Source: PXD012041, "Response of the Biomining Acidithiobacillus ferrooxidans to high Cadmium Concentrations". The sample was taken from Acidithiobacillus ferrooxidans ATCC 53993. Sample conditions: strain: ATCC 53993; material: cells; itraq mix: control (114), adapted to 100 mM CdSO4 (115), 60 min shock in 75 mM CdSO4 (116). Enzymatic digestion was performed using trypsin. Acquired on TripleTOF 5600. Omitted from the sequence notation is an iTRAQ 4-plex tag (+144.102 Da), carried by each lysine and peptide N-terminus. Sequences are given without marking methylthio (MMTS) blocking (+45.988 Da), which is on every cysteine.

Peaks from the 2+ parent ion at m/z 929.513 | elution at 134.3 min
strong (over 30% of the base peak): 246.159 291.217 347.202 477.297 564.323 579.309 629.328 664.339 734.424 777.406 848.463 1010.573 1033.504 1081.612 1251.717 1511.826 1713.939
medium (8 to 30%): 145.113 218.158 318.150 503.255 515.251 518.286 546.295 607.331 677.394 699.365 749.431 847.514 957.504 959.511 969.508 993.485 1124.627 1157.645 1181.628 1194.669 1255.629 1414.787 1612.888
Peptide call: TTPYGIAYIGISWK
Certainty: firm
PTMs: only the fixed ones
Chemical formula: C84[13C]6H136N18[15N]2O22
Matched intensity: 64%
Backbone bonds with an ion: 13 of 13
Stretches of unproven order: none
Explained peaks:
| m/z | ion |
|---|---|
| 218.158 | a1 |
| 246.159 | b1 |
| 291.217 | y1 |
| 347.202 | b2 |
| 477.297 | y2 |
| 564.323 | y3 |
| 607.331 | b4 |
| 664.339 | b5 |
| 734.424 | y5 |
| 847.514 | y6 |
| 848.463 | b7 |
| 1010.573 | y7 |
| 1081.612 | y8 |
| 1124.627 | b9 |
| 1181.628 | b10 |
| 1251.717 | y10 |
| 1414.787 | y11 |
| 1511.826 | y12 |
| 1612.888 | y13 |